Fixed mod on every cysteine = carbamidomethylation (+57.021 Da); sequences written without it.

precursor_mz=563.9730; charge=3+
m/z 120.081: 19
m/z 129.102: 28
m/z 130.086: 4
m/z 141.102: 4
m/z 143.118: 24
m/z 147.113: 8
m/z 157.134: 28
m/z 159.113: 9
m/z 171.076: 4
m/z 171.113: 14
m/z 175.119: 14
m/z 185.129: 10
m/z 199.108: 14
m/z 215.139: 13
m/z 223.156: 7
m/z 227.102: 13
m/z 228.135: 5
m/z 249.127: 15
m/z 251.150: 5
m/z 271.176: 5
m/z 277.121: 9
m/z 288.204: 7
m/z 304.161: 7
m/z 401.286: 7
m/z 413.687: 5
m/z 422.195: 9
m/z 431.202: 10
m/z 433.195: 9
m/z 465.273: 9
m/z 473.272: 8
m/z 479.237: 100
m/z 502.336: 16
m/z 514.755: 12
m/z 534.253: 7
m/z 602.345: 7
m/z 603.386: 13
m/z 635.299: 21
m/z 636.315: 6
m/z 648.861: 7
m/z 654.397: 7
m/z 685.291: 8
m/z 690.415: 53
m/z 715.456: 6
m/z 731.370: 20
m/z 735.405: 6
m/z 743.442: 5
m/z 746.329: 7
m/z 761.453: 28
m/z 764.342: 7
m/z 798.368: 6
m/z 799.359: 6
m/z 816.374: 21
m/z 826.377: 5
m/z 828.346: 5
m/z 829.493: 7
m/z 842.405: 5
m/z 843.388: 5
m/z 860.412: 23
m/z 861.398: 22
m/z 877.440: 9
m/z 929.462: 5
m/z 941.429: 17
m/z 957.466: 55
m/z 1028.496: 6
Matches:
#1 LKDEDTNLASTTIIR | 99%
Mods: none; Molecular formula: C71H124N20O27; Monoisotopic mass: 1688.8945 Da; Cleavages seen: 8 of 14; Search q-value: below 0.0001; Protein's organism: Danio rerio; Observed mass: 1688.897 Da; Stretches of unproven order: L1-N7
Interpreted peaks:
y6: 690.415
y7: 761.453
b7: 816.374
y4: 502.336
y1: 175.119
y5: 603.386
y3: 401.286
y2: 288.204
b7-H2O: 798.368
b12-H2O 2+: 636.315
y2-NH3: 271.176
y7-H2O: 743.442
b8: 929.462

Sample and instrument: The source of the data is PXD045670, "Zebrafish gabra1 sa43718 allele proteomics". Species: Danio rerio. The sample: material: whole brain homogenate. Protease: trypsin. MS used: Q Exactive.